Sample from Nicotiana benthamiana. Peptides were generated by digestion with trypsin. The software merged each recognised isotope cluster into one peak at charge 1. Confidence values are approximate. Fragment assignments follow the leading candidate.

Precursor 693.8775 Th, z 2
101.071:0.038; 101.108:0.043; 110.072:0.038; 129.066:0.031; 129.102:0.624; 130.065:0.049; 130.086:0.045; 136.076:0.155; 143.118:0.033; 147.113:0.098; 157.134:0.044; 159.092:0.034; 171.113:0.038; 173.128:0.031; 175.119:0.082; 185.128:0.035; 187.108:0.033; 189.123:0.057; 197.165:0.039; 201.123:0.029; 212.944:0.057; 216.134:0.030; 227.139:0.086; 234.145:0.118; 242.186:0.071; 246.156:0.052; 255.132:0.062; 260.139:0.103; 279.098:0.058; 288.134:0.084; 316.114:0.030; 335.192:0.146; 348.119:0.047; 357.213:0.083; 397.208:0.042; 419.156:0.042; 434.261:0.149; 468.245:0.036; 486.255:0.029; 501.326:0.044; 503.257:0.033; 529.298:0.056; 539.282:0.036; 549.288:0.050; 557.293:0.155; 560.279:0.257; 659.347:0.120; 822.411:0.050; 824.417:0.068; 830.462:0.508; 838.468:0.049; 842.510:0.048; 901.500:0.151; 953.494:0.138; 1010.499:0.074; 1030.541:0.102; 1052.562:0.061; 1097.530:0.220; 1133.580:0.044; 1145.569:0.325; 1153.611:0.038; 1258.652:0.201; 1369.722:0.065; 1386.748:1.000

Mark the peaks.
1386.748: precursor; 129.102: y1-H2O; 830.462: y8; 1145.569: y11; 1258.652: y12; 557.293: b5; 901.500: y9; 434.261: y4; 335.192: y3; 953.494: b9; 234.145: y2; 1030.541: y10; 147.113: y1; 357.213: b3; 242.186: b2; 1052.562: b10; 529.298: a5; 549.288: y5; 838.468: b8; 130.086: y1-NH3; 101.108: a1; 397.208: int(PALD); 1153.611: b11; 468.245: b4-H2O; 539.282: b5-H2O; 316.114: int(DEA); 216.134: y2-H2O; 486.255: b4

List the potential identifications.
* KLDEAPALDVTSK (high)